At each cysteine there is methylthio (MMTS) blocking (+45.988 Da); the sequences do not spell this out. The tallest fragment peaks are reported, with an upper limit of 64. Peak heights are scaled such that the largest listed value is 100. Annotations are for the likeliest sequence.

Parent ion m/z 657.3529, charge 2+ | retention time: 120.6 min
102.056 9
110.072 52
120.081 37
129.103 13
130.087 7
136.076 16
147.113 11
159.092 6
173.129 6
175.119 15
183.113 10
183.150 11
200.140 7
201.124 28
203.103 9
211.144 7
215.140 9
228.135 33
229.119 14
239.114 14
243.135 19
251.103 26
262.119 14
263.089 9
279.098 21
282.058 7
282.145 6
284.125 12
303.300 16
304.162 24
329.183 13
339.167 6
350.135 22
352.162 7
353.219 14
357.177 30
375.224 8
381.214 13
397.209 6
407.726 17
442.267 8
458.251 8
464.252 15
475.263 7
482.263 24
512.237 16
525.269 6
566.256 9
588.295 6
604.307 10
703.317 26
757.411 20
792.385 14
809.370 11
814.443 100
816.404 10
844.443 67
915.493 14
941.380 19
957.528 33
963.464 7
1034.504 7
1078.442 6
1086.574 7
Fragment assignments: imm(E) = 102.056; y1-H2O = 129.103; y1-NH3 = 130.087; y1 = 147.113; a3 = 200.140; b3 = 228.135; int PAD = 284.125; a4 = 329.183; b4-H2O = 339.167; b4 = 357.177; y3 = 375.224; int PADL = 397.209; int PADLD = 512.237; y7 = 757.411; y8 = 844.443; y9 = 957.528; y10 = 1086.574
Possible peptides:
#1 GGLEISVPADLDK [99%]
PTMs: none
Formula: C57H96N14O21
Source protein: Utrophin (Utrn, E9Q6R7)
Protein positions: 2219-2231
Species: Mus musculus

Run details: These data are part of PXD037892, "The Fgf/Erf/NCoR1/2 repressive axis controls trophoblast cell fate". Organism: Mus musculus. Recorded for this sample: strain: TSGFP trophoblast stem cell line; material: trophoblast stem cells; genotype: Tbl1x-3xFlag overexpression; treatment: PD0325901; dose: 3 µM; extract: anti-FLAG co-immunoprecipitation of nuclear extract, on-bead digest; method: Q Exactive HF. The peptides come from proteins digested with trypsin. Fragmented using HCD.